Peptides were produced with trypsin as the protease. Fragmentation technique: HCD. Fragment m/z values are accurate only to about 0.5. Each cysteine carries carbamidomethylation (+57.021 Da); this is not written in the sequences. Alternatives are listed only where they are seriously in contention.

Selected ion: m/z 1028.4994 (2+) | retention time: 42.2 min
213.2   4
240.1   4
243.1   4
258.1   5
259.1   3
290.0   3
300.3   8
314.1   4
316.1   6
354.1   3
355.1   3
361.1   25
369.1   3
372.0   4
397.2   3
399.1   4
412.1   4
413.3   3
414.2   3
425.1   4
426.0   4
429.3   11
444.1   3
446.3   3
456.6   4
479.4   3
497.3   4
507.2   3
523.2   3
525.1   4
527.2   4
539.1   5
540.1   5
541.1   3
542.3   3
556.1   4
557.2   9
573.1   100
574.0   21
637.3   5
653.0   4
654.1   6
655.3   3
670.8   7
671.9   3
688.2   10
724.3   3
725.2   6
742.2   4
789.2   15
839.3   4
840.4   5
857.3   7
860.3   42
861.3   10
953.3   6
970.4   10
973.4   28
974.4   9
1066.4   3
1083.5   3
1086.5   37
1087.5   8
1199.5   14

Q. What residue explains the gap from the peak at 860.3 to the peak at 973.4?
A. Gap 113.1: leucine or isoleucine (L/I), residue mass 113.1.

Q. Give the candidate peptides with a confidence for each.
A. LGEEQNADILIATDPDADR
Estimated confidence: 99%

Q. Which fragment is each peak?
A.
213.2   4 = none
240.1   4 = none
243.1   4 = none
258.1   5 = none
259.1   3 = none
290.0   3 = y2+
300.3   8 = none
314.1   4 = none
316.1   6 = none
354.1   3 = none
355.1   3 = none
361.1   25 = y3+
369.1   3 = none
372.0   4 = none
397.2   3 = none
399.1   4 = none
412.1   4 = none
413.3   3 = none
414.2   3 = none
425.1   4 = none
426.0   4 = none
429.3   11 = b4+
444.1   3 = none
446.3   3 = none
456.6   4 = none
479.4   3 = none
497.3   4 = none
507.2   3 = none
523.2   3 = none
525.1   4 = none
527.2   4 = none
539.1   5 = none
540.1   5 = none
541.1   3 = none
542.3   3 = none
556.1   4 = y5-NH3+
557.2   9 = b5+
573.1   100 = y5+
574.0   21 = y5+ M+1
637.3   5 = none
653.0   4 = none
654.1   6 = none
655.3   3 = none
670.8   7 = none
671.9   3 = none
688.2   10 = y6+
724.3   3 = b7-H2O+
725.2   6 = b7-NH3+
742.2   4 = b7+
789.2   15 = y7+
839.3   4 = b8-H2O+
840.4   5 = b8-NH3+
857.3   7 = b8+
860.3   42 = y8+
861.3   10 = y8+ M+1
953.3   6 = b9-NH3+
970.4   10 = b9+
973.4   28 = y9+
974.4   9 = y9+ M+1
1066.4   3 = b10-NH3+
1083.5   3 = b10+
1086.5   37 = y10+
1087.5   8 = y10+ M+1
1199.5   14 = y11+

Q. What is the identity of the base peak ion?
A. The m/z 573.1 peak is y5+, meaning the last 5 residues (PDADR), charge 1+.

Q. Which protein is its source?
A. Phosphoglucomutase (pgcA, P18159), residues 290 to 308.

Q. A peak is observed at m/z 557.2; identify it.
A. m/z 557.2 represents b5+, namely the first 5 residues (LGEEQ), charge 1+.